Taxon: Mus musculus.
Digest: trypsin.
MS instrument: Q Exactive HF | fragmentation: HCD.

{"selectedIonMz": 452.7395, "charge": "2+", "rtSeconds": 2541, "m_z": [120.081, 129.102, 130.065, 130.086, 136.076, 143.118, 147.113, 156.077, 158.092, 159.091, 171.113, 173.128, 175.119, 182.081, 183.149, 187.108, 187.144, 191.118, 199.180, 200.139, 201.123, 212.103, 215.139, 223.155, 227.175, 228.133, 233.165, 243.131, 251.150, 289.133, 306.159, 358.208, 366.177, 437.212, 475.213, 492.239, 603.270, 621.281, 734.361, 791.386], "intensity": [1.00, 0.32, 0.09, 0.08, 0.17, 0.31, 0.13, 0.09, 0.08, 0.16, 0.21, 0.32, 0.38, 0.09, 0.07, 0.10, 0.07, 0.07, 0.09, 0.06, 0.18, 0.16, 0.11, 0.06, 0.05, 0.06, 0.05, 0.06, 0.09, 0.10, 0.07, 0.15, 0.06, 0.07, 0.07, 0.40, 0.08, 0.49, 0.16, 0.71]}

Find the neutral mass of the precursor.
Computed: 903.464 Da. Method: (m/z − 1.00728) × 2.

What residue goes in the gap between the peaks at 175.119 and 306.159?
A gap of 131.040 fits methionine (M), residue mass 131.040.

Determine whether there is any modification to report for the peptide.
Nope.

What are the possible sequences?
LGIEWMR
Confidence in the match: firm
Could also be: n/a

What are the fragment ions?
| m/z | ion |
|---|---|
| 143.12 | a2 |
| 158.09 | y1-NH3 |
| 159.09 | Imm-W |
| 171.11 | b2 |
| 175.12 | y1 |
| 215.14 | internal-IE-CO |
| 243.13 | internal-IE |
| 289.13 | y2-NH3 |
| 306.16 | y2 |
| 475.21 | y3-NH3 |
| 492.24 | y3 |
| 603.27 | y4-H2O |
| 621.28 | y4 |
| 734.36 | y5 |
| 791.39 | y6 |